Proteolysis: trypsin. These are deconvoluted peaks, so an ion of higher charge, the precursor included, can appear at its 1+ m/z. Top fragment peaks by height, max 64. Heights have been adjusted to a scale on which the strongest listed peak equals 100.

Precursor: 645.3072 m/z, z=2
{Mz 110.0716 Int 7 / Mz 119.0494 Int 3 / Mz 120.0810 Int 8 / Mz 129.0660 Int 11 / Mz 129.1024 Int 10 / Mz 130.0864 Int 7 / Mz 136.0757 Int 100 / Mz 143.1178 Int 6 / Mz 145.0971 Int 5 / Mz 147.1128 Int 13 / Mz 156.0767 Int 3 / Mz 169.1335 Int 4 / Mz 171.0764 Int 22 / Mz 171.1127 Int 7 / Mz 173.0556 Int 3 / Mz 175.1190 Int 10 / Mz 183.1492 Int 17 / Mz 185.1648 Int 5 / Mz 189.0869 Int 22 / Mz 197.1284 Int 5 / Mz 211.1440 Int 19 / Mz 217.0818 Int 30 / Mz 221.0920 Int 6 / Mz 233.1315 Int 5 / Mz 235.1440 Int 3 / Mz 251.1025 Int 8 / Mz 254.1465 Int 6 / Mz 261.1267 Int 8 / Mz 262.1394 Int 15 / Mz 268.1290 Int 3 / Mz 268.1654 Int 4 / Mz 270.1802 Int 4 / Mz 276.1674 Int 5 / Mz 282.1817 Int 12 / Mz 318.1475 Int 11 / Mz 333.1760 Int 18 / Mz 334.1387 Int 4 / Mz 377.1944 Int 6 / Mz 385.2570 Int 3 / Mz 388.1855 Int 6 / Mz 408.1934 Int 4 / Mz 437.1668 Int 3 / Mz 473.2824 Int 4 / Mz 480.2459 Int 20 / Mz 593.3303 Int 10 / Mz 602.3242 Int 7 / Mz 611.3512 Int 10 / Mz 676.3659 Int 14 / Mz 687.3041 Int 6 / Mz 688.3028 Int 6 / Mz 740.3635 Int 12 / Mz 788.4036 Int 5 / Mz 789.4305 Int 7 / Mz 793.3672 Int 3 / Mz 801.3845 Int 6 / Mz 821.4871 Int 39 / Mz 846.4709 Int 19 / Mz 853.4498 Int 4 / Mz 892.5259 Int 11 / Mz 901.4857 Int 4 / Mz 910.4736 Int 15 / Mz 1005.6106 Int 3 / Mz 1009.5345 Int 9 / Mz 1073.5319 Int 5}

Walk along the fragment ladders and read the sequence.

Taking the precursor at m/z 645.3072 with its charge of 2+, we get a neutral mass of 1288.600 Da.

y series, C-terminal end first, starting from the mass of water plus a proton (19.018):
y1 147.1128: +128.0950 = K
y2 262.1394: +115.0266 = D
y3 333.1760: +71.0366 = A
y4 480.2459: +147.0699 = F
y5 593.3303: +113.0844 = L/I
y6 740.3635: +147.0332 = M(+15.99)
y7 853.4498: +113.0863 = L/I
y8 910.4736: +57.0238 = G
y9 1073.5319: +163.0583 = Y
The whole peptide (MH+) lies 216.08 above the last y ion, matching a gap that may be D + T, or E + S (this step gives no order)

b series, N-terminal residue first, counted from a proton (1.007):
b2 217.0818: +216.0745 = a gap that may be D + T, or E + S (this step gives no order)
b4 437.1668: +220.0850 = a gap that may be G + Y (this step gives no order)

Putting the steps together: (216.0745 Da)YGLM(+15.99)LFADK. This is not a full sequence. Any L could be I.

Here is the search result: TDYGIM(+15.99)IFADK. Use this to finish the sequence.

TD accounts for the 216.0745 gap (calc. 216.075).
The whole peptide comes to 1288.601 Da, against 1288.600 measured.

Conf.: 0.99
Interpreted peaks: 120.0810 = imm(F) | 129.1024 = y1-H2O | 130.0864 = y1-NH3 | 136.0757 = imm(Y) | 143.1178 = internal GI-CO | 147.1128 = y1 | 171.1127 = internal GI | 189.0869 = a2 | 217.0818 = b2 | 221.0920 = internal YG | 233.1315 = internal IM(+15.99)-CO | 261.1267 = internal IM(+15.99) | 262.1394 = y2 | 318.1475 = internal GIM(+15.99) | 333.1760 = y3 | 334.1387 = internal FAD | 408.1934 = internal M(+15.99)IF | 437.1668 = b4 | 480.2459 = y4 | 593.3303 = y5 | 676.3659 = y6-CH4SO | 740.3635 = y6 | 846.4709 = y8-CH4SO | 853.4498 = y7 | 910.4736 = y8 | 1009.5345 = y9-CH4SO | 1073.5319 = y9